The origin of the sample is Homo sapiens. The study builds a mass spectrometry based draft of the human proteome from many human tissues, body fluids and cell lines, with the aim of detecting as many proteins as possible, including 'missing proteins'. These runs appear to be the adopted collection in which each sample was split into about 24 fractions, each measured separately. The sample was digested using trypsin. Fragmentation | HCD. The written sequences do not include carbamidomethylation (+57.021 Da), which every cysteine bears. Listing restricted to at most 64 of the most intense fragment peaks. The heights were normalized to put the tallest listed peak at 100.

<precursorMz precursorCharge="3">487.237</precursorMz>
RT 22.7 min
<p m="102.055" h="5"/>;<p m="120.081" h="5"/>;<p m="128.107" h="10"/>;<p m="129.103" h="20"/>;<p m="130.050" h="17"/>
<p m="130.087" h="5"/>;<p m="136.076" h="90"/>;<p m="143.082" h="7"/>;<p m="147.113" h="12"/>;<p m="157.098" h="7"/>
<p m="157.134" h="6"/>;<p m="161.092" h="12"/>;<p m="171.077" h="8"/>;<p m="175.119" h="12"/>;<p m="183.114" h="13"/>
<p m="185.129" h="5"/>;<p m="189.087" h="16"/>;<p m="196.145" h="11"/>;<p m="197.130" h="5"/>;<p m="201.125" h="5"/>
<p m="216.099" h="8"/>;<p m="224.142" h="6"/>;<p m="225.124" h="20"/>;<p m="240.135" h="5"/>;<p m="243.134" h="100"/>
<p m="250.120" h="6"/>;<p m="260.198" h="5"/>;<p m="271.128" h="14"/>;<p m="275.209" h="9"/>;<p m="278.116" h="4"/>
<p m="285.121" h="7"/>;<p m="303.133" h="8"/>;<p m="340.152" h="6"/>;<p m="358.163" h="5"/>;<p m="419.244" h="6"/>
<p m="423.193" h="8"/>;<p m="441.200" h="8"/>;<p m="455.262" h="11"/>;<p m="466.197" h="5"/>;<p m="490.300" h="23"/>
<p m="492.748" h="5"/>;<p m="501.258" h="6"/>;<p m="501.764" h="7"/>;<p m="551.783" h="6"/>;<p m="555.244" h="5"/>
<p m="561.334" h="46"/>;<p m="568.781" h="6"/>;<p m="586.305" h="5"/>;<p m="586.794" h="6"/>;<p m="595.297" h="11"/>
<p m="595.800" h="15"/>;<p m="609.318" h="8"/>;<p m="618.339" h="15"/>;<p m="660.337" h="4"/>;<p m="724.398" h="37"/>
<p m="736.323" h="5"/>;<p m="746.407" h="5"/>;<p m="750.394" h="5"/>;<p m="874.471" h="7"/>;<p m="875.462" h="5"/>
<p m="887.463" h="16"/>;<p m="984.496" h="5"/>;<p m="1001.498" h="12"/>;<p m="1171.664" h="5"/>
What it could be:
- [Acetyl]-DISTNYYASQKK (0.90)
Calculated monoisotopic mass: 1458.6991 Da | Intensity explained: 75% | Bond coverage: 9 of 11 | Protein: Endoplasmin (HSP90B1, P14625) | Organism: Homo sapiens | Measured neutral mass: 1458.689 Da | Order not shown by the fragments: D1-I2, S9-Q10
Assigned peaks: 243.134 is a2, 136.076 is imm. Y, 561.334 is y5, 724.398 is y6, 490.300 is y4, 129.103 is y1-H2O, 130.050 is a1, 189.087 is internal ST, 887.463 is y7, 595.800 is y10^2 isotope, 271.128 is b2, 183.114 is internal IS-H2O, 161.092 is internal ST-CO, 1001.498 is y8, 147.113 is y1, 595.297 is y10^2, 275.209 is y2, 303.133 is internal STN, 216.099 is internal TN, 441.200 is b4-H2O, 171.077 is internal ST-H2O, 501.764 is y8^2 isotope, 285.121 is internal STN-H2O, 340.152 is b3-H2O, 551.783 is y9^2, 501.258 is y8^2, 586.794 is y10-NH3^2, 250.120 is internal NY-CO, 984.496 is y8-NH3, 130.087 is y1-NH3, 201.125 is internal IS, 555.244 is b5-H2O, 736.323 is b6, 358.163 is b3, 466.197 is internal STNY, 492.748 is y8-NH3^2, 278.116 is internal NY